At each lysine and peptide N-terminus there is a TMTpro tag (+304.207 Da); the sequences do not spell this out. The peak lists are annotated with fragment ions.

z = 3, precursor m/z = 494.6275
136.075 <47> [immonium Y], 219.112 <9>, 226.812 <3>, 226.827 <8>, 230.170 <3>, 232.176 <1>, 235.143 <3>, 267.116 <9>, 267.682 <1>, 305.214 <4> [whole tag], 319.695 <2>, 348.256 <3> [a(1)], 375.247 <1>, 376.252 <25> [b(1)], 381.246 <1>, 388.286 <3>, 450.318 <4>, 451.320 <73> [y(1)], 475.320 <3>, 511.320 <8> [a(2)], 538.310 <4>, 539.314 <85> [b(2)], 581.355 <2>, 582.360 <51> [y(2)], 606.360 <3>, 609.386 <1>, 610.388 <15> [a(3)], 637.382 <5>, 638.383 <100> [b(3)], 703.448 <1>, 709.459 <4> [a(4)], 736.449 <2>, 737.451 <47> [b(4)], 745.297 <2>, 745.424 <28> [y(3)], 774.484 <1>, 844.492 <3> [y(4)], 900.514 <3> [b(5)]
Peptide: AYVVYMK, secure, 99%
Modifications: only the fixed ones; Calculated mass: 1480.8609 Da; Precursor mass error: -0.2 ppm; Cleavages seen: 6 of 6; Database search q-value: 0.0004; Protein: Pmm protein (pmm, Q6MRQ8)

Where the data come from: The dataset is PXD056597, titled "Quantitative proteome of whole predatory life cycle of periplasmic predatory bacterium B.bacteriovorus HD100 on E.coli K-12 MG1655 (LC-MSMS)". Sample origin: Bdellovibrio bacteriovorus HD100. Cleavage enzyme: trypsin. Source instrument: Orbitrap Fusion Lumos.